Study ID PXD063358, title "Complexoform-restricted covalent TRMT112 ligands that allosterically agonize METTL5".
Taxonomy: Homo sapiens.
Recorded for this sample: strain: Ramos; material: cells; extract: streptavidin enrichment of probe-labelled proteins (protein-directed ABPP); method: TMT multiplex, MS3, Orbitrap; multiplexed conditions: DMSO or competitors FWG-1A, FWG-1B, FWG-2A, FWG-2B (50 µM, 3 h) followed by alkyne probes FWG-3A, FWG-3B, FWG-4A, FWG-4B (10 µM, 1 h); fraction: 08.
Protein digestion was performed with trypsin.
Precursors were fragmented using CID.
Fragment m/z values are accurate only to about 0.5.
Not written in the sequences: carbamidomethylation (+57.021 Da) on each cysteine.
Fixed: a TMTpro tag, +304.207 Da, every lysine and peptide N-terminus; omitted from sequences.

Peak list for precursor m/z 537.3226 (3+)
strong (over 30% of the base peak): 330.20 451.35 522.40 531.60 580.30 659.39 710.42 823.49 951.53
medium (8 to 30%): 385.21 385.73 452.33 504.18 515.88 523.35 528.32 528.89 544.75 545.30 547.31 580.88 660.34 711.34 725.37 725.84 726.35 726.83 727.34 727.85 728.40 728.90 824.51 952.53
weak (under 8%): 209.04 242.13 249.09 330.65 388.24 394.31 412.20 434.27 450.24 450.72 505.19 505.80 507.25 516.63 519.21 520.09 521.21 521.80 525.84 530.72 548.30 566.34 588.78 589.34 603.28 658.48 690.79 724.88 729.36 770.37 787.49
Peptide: ELYIQHAK [0.99]
Modifications: only the fixed ones
Theoretical neutral mass: 1608.9485 Da
Precursor mass error: -1.6 ppm
Explained intensity: 65%
Bonds covered: 7 of 7
Neutral mass: 1608.946 Da
Ion assignments:
| m/z | ion |
|---|---|
| 330.20 | y3++ |
| 394.31 | y4++ |
| 450.72 | y5++ |
| 451.35 | y1 |
| 452.33 | y1 13C |
| 522.40 | y2 |
| 523.35 | y2 13C |
| 531.60 | p-H2O+++ |
| 544.75 | b6++ |
| 547.31 | b2 |
| 548.30 | b2 13C |
| 580.30 | b7++ |
| 588.78 | y7++ |
| 659.39 | y3 |
| 660.34 | y3 13C |
| 710.42 | b3 |
| 711.34 | b3 13C |
| 787.49 | y4 |
| 823.49 | b4 |
| 824.51 | b4 13C |
| 951.53 | b5 |
| 952.53 | b5 13C |